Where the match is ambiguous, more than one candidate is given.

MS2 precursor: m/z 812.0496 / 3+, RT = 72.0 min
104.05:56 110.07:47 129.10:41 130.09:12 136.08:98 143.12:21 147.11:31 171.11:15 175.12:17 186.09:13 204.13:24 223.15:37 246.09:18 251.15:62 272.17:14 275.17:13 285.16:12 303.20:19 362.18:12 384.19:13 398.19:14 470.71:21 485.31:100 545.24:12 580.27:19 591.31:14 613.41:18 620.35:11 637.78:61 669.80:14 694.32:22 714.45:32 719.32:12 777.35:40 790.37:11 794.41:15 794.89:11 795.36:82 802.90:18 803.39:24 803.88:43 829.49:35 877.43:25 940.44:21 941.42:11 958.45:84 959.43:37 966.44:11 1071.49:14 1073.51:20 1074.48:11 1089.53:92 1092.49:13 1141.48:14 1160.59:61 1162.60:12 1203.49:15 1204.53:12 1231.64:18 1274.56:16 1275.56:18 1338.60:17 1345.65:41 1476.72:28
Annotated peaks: 147.11 y1 +K, 275.17 y2 +Q, 485.31 y4 +PL, 613.41 y5 +K, 714.45 y6 +T, 829.49 y7 +D, 1160.59 y10 +AME, 1231.64 y11 +A, 1476.72 y13 +MN, 1092.49 y19 2+, 251.15 b2 +HL, 580.27 b5 +EAE, 694.32 b6 +N, 795.36 b7 +T, 398.19 b7 2+, 545.24 b9 2+ +YM, 1203.49 b10 +N, 1274.56 b11 +A, 637.78 b11 2+, 129.10 y1-H2O, 130.09 y1-NH3, 362.18 b3-H2O, 777.35 b7-H2O, 470.71 b8-H2O 2+, 1071.49 b19-H2O 2+, 223.15 a2, 186.09 internal NA, 246.09 internal MN, 104.05 imm. M, 110.07 imm. H, 136.08 imm. Y, 1275.56 b11 isotope
Interpretation: HLEAENTYMNAAMEDTKPLQK (confidence 0.99)
Modifications: none
Molecular formula: C103H164N28O36S2
Precursor mass error: -1.4 ppm
Cleavages seen: 14 of 20
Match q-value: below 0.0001
Precursor neutral mass: 2433.127 Da
Residues the ladder does not order: H1-L2, E3-E5, A12-E14, P18-L19

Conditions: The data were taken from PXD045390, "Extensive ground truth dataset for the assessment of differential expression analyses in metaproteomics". Enzymatic digestion was performed using trypsin. Instrument: Orbitrap Exploris 480, HCD.